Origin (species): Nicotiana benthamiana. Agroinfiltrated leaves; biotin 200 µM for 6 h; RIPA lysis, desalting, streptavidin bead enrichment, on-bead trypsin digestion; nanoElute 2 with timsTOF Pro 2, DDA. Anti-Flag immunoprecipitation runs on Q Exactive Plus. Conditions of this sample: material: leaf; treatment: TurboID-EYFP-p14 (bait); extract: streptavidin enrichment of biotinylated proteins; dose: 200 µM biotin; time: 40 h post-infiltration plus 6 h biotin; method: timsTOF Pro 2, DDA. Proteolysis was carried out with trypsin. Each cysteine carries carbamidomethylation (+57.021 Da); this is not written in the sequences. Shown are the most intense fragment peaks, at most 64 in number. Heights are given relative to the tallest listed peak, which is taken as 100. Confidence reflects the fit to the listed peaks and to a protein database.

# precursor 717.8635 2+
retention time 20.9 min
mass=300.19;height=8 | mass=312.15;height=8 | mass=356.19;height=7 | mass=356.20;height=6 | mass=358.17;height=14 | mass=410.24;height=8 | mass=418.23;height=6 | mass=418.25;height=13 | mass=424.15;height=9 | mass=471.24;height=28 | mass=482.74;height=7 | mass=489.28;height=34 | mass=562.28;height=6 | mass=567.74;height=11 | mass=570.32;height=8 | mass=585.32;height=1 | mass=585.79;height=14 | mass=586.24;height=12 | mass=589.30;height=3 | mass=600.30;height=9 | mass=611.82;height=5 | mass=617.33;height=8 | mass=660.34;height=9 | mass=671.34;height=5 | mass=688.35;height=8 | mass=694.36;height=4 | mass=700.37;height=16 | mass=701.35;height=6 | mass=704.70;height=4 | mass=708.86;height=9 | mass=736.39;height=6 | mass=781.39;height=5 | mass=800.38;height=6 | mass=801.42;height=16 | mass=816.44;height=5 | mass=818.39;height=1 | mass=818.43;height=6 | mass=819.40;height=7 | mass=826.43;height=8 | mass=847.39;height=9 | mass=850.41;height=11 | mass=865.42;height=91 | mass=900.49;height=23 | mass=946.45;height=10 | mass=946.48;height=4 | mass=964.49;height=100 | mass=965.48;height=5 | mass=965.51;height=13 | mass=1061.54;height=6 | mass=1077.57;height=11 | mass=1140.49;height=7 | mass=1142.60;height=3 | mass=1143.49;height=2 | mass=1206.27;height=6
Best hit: DIELVM(ox)TQAGVSR - 99%
Modifications: oxidation on M6
Bonds covered: 7 of 12
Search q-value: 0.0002
Stretches of unproven order: I2-E3, M6-T7, G10-R13
Identified fragments: 356.19 -> int. QAGV, 358.17 -> b3, 418.25 -> y4, 471.24 -> b4, 482.74 -> y9++, 489.28 -> y5, 570.32 -> b5, 600.30 -> y6-NH3, 617.33 -> y6, 660.34 -> y12++, 700.37 -> y7-H2O, 701.35 -> y7-NH3, 708.86 -> parent-H2O++, 800.38 -> b7-H2O, 801.42 -> y8-CH4SO, 818.39 -> b7, 865.42 -> y8, 900.49 -> y9-CH4SO, 946.45 -> b8, 946.48 -> y9-H2O, 964.49 -> y9, 1077.57 -> y10